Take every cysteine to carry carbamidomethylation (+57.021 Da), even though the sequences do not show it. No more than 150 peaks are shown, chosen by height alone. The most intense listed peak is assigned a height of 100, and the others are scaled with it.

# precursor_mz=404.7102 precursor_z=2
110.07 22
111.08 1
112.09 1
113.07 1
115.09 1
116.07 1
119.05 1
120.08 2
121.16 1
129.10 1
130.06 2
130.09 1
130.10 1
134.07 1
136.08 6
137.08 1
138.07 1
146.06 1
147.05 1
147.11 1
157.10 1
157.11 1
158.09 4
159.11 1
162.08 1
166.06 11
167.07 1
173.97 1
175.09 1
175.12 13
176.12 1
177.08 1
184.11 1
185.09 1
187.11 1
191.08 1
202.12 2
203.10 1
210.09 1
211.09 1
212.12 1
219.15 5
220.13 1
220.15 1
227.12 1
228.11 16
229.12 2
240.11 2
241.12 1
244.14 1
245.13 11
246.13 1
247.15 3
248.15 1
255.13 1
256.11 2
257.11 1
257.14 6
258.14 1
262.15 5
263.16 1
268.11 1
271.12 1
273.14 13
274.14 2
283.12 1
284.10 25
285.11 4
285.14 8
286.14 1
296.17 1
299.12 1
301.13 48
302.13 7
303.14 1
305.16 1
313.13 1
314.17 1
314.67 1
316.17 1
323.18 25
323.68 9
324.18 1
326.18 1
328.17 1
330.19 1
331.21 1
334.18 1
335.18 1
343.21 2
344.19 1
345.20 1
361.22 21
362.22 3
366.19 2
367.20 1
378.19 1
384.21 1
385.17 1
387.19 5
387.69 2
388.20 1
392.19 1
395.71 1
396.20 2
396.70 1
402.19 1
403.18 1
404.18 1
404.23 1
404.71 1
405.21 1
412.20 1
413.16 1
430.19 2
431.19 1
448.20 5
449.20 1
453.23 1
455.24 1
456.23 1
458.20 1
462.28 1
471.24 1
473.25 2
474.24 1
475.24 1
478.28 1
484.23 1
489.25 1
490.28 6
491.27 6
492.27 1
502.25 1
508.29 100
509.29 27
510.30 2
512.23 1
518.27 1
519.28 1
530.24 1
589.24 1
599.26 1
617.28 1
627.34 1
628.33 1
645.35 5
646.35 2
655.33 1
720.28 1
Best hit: YHFVSR (high)
Molecular formula: C38H53N11O9 | Explained intensity: 79% | Protein match: Protein PALS1 (PALS1, Q8N3R9) | Protein positions: 528-533 | Species: Homo sapiens | Order not fixed by the main ion series: none
What each peak is: 508.29 [y4], 301.13 [b2], 509.29 [y4+i], 323.18 [y5(2+)], 110.07 [imm. H], 361.22 [y3], 175.12 [y1], 273.14 [a2], 245.13 [y2-NH3], 323.68 [y5(2+)+i], 285.14 [internal HF], 302.13 [b2+i], 491.27 [y4-NH3], 136.08 [imm. Y], 490.28 [y4-H2O], 257.14 [internal HF-CO], 219.15 [internal FV-CO], 645.35 [y5], 448.20 [b3], 262.15 [y2], 158.09 [y1-NH3], 362.22 [y3+i], 247.15 [internal FV], 120.08 [imm. F], 510.30 [y4+2i], 430.19 [b3-H2O], 343.21 [y3-H2O], 274.14 [a2+i], 396.20 [prec-NH3(2+)], 646.35 [y5+i], 344.19 [y3-NH3], 492.27 [y4-NH3+i], 449.20 [b3+i], 334.18 [internal FVS], 112.09 [imm. R-NH3], 286.14 [internal HF+i], 258.14 [internal HF-CO+i], 244.14 [y2-H2O], 111.08 [imm. H+i], 404.71 [prec(2+)], 246.13 [y2-NH3+i], 324.18 [y5(2+)+2i], 396.70 [prec-NH3(2+)+i], 176.12 [y1+i], 314.17 [y5-H2O(2+)], 405.21 [prec(2+)+i], 220.15 [internal FV-CO+i], 157.11 [y1-H2O], 187.11 [internal VS], 384.21 [internal HFV], 263.16 [y2+i], 395.71 [prec-H2O(2+)], 137.08 [imm. Y+i], 431.19 [b3-H2O+i], 283.12 [b2-H2O], 159.11 [internal VS-CO], 248.15 [internal FV+i], 303.14 [b2+2i], 345.20 [y3-NH3+i], 314.67 [y5-H2O(2+)+i], 316.17 [internal FVS-H2O], 471.24 [internal HFVS], 335.18 [internal FVS+i], 627.34 [y5-H2O]

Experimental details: This one is from Homo sapiens. Dissociation method: HCD.